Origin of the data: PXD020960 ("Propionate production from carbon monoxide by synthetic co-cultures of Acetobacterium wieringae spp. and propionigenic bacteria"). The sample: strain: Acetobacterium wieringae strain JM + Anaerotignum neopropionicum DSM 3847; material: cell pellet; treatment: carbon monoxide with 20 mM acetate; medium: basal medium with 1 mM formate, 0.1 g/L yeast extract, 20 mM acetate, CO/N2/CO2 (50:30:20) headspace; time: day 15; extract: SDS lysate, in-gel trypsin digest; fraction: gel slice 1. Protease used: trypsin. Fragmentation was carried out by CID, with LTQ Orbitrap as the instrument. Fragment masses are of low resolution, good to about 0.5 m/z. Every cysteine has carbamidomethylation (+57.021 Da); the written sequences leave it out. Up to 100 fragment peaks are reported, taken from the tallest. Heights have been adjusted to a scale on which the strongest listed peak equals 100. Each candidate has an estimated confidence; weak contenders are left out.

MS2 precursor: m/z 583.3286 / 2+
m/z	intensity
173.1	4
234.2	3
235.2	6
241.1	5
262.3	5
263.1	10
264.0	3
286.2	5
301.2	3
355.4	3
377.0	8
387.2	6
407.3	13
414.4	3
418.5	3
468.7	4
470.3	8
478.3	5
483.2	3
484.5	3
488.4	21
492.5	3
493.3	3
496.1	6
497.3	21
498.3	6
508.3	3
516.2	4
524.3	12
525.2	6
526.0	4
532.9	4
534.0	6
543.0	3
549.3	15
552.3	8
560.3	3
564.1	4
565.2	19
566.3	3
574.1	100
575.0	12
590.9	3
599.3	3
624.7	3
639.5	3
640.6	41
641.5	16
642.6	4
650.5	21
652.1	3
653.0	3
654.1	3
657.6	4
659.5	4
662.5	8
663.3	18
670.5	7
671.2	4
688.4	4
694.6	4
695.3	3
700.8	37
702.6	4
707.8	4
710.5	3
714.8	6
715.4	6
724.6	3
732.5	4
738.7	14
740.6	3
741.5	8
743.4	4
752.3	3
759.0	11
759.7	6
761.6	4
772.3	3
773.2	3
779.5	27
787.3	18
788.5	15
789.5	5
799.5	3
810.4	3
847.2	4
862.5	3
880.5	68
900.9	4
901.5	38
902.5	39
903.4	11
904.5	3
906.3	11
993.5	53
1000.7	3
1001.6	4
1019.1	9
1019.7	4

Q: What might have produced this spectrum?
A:
1. TALTETAAFIK (prob. 99%)

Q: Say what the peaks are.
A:
407.3  y3 +FIK
478.3  y4 +A
549.3  y5 +A
650.5  y6 +T
779.5  y7 +E
880.5  y8 +T
993.5  y9 +L
497.3  y9^2+
173.1  b2 +TA
286.2  b3 +L
387.2  b4 +T
516.2  b5 +E
688.4  b7 +TA
906.3  b9 +AF
599.3  b6-18
1001.6  b10-18
488.4  y9-18^2+ or a5
574.1  prec-18^2+

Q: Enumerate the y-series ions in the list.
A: y3, y4, y5, y6, y7, y8 and y9.

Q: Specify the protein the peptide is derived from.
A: Clostridial hydrophobic W (LNN31_10435, A0ABY6H9Q5, Acetobacterium wieringae), residues 373 to 383; it is shared, with other genes numbering 2.

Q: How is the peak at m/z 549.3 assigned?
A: Ion y5 is the peak at m/z 549.3: the last 5 residues (AAFIK), charge 1+.